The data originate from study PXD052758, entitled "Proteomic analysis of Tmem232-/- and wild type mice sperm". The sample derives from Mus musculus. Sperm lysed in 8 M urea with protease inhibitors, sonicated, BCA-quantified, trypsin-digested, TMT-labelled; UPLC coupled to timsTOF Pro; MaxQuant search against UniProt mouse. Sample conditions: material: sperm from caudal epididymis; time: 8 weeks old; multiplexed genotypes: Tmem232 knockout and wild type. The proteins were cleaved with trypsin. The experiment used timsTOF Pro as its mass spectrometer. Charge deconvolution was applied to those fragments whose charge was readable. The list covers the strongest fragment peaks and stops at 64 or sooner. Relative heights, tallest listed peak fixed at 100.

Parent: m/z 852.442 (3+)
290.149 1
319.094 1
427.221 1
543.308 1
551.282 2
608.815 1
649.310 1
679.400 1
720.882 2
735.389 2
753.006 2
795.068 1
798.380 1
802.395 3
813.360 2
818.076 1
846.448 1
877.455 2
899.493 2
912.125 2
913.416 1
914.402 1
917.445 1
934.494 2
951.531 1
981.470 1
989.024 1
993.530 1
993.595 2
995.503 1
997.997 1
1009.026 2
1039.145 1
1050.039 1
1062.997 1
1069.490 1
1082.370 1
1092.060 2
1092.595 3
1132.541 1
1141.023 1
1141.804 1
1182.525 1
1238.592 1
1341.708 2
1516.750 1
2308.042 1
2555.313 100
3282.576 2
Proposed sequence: [+42.0106]-AMKAVC[+57.0215]VLKGDGPVQGTIHFEQK
ID confidence: low
Could also be: -
Neutral mass: 2554.304 Da
Labelled peaks:
551.28 y4
802.40 b7
846.45 precursor-H2O 3+
877.46 y16 2+
934.49 b18 2+
998.00 y18-H2O 2+
1092.06 y20 2+
2555.31 precursor